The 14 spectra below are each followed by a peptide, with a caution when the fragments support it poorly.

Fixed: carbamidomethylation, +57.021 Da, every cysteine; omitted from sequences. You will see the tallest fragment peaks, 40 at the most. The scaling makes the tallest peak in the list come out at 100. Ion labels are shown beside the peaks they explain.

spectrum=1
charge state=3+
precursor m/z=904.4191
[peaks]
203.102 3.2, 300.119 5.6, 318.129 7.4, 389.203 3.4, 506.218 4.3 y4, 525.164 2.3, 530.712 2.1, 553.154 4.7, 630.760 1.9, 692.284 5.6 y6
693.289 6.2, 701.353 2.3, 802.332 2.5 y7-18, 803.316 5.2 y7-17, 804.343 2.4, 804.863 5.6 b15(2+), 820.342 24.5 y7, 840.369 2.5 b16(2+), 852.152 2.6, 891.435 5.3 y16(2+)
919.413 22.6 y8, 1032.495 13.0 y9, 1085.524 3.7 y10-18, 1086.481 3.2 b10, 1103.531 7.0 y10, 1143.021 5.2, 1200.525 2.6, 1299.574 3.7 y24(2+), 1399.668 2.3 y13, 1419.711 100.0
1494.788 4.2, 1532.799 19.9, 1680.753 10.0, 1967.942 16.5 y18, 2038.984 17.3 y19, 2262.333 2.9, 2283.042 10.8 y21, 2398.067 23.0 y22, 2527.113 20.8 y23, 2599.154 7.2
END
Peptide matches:
1) LAEDDEAGERPEPAQALVQADDTDR (prob. 0.99)
Mods: none
Monoisotopic mass: 2710.2318 Da
Explained intensity: 50%
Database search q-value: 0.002

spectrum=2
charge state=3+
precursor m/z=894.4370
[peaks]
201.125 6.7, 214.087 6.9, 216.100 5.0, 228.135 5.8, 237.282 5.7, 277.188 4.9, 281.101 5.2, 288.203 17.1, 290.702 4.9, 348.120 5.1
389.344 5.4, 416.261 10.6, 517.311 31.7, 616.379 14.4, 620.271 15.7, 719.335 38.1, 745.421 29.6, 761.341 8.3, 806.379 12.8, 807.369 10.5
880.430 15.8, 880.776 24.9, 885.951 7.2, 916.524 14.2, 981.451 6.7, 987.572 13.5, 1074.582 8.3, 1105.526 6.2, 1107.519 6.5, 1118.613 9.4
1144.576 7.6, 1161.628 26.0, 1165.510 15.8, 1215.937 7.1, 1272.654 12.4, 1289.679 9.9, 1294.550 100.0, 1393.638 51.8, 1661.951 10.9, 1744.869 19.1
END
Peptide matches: unidentified

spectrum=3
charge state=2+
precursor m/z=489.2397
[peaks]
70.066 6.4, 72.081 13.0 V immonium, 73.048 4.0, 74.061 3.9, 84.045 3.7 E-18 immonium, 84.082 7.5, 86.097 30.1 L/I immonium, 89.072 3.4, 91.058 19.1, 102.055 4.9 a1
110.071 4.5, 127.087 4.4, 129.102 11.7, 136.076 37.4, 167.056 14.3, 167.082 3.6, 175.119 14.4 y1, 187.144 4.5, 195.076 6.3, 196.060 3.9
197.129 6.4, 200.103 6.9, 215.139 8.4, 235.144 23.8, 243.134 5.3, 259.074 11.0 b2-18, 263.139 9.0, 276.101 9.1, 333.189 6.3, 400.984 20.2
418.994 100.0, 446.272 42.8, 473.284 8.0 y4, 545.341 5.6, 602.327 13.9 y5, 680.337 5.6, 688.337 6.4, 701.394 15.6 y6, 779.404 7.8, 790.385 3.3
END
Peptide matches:
1) EM[+15.9949]VEANLR (prob. 0.80)
2) another sequence or form (prob. 0.20)

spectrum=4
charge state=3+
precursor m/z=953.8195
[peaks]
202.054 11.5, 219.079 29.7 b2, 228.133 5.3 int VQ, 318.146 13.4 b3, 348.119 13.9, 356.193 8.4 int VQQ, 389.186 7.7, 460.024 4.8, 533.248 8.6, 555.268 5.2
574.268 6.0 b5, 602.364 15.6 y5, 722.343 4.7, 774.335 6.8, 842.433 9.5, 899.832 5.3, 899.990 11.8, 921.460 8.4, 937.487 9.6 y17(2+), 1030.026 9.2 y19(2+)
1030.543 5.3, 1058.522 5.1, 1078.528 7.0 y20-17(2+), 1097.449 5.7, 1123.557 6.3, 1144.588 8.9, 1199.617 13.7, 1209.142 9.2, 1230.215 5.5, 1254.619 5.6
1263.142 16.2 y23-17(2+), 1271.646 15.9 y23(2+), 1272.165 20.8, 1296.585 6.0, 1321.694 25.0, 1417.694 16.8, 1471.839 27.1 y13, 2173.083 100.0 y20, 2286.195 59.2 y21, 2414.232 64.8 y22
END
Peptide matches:
1) AM[+15.9949]VQQINNAAESDGARPIIFDTIVNR (prob. 0.90)
Mods: oxidation on M2
Monoisotopic mass: 2858.4345 Da
Explained intensity: 63%
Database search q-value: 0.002
From protein: Putative phosphoenolpyruvate synthase regulatory protein (PA1769, Q9I2X0)

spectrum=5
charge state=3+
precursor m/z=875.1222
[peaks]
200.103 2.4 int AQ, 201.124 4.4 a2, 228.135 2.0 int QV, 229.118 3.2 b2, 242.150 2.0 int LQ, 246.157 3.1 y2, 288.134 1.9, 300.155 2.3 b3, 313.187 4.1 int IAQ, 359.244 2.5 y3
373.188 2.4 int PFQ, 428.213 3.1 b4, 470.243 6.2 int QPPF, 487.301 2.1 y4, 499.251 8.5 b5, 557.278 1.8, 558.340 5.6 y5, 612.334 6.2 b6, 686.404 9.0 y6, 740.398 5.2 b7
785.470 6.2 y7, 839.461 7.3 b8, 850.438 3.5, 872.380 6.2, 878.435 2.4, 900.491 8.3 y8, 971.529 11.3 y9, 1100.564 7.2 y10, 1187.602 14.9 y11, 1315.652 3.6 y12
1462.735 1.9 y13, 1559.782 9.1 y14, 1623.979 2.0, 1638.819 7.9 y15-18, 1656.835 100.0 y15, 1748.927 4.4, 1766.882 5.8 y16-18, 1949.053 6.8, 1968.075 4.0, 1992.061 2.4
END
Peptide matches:
1) DIAQALQVQPPFQSEADVQAQIAR (prob. 0.99)
Mods: none
Monoisotopic mass: 2622.3402 Da
Explained intensity: 88%
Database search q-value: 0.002
From protein: NH(3)-dependent NAD(+) synthetase (nadE, Q9HUP3)

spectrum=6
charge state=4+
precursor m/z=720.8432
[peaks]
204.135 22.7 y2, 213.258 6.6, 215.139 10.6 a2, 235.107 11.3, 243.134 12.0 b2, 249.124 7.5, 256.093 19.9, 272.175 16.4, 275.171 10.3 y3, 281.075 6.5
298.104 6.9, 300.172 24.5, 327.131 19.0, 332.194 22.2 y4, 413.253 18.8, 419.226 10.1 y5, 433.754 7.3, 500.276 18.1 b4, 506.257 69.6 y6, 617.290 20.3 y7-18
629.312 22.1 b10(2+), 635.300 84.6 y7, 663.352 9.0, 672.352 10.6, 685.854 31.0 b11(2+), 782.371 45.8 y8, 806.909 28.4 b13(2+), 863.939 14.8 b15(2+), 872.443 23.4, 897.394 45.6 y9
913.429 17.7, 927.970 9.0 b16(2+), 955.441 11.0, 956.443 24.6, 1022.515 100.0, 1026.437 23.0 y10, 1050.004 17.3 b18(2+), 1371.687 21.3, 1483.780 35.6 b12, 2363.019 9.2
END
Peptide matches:
1) LEKEIETYHNLLEGGQEDFESSGAGK (prob. 0.99)
Mods: none
Monoisotopic mass: 2879.3461 Da
Explained intensity: 60%
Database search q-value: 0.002
From protein: Keratin, type I cytoskeletal 9 (KRT9, P35527)

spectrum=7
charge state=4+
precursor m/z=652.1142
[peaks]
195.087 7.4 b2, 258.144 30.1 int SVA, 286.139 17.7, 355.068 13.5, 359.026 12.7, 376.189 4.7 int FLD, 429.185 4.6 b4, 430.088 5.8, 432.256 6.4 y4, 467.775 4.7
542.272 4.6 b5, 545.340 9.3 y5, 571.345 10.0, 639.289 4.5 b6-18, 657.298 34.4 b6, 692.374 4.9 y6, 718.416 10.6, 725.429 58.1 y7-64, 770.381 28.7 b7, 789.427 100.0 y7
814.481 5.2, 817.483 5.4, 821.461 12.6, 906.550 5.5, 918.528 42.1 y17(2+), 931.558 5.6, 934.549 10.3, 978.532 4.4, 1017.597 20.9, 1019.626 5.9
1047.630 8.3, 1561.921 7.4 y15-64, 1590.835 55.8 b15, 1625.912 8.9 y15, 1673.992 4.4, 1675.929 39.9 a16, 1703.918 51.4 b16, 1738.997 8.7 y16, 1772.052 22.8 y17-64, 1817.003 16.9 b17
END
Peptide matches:
1) HGSFLDLPLSVRPGNILPM[+15.9949]LSVAR (prob. 0.99)
Mods: oxidation on M19
Monoisotopic mass: 2604.4210 Da
Explained intensity: 77%
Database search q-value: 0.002
From protein: Probable malate:quinone oxidoreductase 2 (mqo2, Q9HVF1)

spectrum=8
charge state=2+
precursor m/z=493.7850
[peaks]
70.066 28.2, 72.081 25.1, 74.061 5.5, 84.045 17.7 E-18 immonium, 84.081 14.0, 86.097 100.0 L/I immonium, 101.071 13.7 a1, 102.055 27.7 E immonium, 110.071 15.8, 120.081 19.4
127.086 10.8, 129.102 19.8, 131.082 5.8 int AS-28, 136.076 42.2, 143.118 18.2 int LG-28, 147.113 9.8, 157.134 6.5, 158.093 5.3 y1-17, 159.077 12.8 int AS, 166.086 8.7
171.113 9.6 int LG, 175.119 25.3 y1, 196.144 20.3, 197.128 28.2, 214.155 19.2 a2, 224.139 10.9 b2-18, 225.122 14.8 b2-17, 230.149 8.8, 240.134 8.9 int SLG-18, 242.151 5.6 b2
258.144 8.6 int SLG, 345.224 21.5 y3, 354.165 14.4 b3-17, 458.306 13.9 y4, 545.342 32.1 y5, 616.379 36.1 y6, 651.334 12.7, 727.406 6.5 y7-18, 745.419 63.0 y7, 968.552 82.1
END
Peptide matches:
1) QLEASLGLR (prob. 0.99)
Mods: none
Monoisotopic mass: 985.5556 Da
Explained intensity: 58%
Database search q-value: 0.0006

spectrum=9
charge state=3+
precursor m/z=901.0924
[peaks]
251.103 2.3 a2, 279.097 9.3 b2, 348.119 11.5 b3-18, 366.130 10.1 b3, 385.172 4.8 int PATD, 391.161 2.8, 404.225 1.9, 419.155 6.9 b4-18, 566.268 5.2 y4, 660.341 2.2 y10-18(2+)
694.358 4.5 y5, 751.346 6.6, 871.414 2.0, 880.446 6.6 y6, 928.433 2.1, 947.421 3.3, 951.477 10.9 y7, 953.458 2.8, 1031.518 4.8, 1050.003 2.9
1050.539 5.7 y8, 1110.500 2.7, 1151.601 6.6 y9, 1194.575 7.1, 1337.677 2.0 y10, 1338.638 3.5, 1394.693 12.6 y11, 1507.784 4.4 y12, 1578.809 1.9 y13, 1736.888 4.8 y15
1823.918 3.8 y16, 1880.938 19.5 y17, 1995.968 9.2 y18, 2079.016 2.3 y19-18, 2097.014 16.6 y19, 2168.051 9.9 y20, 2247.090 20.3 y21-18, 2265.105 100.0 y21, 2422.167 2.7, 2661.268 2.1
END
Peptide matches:
1) YDSAPATDGSGTALGWTVAWKNNYR (prob. 0.99)
Mods: none
Monoisotopic mass: 2700.2568 Da
Explained intensity: 86%
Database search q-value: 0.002
From protein: Streptavidin (P22629)

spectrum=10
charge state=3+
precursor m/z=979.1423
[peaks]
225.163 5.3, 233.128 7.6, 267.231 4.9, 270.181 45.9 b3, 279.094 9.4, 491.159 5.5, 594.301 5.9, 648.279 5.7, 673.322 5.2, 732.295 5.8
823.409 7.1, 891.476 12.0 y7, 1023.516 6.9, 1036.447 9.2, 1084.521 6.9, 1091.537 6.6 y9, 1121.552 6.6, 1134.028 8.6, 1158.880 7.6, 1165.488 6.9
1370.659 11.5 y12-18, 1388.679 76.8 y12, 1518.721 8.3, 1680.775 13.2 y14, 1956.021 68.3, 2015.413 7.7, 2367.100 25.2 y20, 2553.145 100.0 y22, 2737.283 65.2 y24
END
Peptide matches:
1) VVAIGETGLDYHYEPEAAELQQEAFR (prob. 0.90)
Mods: none
Monoisotopic mass: 2934.4036 Da
Explained intensity: 64%
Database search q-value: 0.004

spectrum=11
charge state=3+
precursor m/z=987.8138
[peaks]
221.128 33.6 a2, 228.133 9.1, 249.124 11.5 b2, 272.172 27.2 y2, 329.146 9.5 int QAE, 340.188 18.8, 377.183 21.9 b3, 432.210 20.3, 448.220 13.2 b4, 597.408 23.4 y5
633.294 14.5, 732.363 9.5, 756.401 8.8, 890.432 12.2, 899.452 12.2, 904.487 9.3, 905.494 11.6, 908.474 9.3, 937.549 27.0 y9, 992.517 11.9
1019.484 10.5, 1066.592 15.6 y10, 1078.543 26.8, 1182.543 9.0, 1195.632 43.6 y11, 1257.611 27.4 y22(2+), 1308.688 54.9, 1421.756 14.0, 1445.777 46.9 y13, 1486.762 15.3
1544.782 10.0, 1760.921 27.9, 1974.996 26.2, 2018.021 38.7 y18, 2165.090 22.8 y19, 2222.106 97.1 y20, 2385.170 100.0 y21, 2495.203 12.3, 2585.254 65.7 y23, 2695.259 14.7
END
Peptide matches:
1) TFQAEYGFSDEQLHIEEGPADVLIPR (prob. 0.99)
Mods: none
Monoisotopic mass: 2960.4192 Da
Explained intensity: 63%
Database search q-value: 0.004

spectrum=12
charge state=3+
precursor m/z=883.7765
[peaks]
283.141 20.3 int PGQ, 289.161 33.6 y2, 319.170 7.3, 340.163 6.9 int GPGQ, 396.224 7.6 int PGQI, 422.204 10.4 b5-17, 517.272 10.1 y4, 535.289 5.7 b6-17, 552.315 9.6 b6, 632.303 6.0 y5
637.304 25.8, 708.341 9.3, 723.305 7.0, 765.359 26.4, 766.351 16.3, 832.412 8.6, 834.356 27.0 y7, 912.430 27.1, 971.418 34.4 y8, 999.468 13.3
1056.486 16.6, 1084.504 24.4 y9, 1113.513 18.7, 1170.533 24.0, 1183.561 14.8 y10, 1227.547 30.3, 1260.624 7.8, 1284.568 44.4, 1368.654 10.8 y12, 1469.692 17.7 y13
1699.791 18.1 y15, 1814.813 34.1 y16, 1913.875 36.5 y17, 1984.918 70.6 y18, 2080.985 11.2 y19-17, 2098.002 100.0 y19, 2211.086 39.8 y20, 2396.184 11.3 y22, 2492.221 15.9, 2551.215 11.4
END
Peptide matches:
1) VGPGQILAVDTETGQVLHSDDIDNR (prob. 0.99)
Mods: none
Monoisotopic mass: 2648.3042 Da
Explained intensity: 64%
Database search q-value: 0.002

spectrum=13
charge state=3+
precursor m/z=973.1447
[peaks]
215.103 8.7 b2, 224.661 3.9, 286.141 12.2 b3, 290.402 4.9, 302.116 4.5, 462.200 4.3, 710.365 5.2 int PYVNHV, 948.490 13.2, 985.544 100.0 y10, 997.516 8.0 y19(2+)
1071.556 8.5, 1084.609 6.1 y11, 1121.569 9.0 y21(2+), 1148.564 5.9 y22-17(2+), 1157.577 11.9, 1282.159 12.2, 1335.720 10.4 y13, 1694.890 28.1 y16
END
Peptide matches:
1) DVAATM[+15.9949]ATM[+15.9949]VAEPYVNHVPTLTGGVGQR (prob. 0.90)
Mods: oxidation on M6 and oxidation on M9
Monoisotopic mass: 2916.4110 Da
Explained intensity: 75%
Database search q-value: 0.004

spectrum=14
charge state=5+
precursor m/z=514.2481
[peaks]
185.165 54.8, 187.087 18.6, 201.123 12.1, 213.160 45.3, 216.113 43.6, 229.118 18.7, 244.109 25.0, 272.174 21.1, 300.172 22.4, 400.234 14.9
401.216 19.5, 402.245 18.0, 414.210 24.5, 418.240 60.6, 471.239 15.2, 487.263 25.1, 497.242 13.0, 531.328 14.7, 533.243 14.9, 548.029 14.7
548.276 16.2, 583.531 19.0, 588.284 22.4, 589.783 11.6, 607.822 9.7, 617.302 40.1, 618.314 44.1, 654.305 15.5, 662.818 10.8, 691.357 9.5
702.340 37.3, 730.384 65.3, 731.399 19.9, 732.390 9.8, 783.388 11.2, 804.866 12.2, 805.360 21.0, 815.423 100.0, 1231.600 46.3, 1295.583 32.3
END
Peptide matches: no peptide assigned

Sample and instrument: The sample under study is from Pseudomonas aeruginosa BWHPSA046. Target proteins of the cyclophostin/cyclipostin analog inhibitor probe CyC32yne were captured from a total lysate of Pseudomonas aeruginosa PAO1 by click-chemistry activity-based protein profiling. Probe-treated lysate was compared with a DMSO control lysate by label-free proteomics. The proteins were cleaved with trypsin. The mass spectrometer was Q Exactive Plus. Peaks come from MaxQuant's processed lists, in which most multiply charged fragments are given as 1+.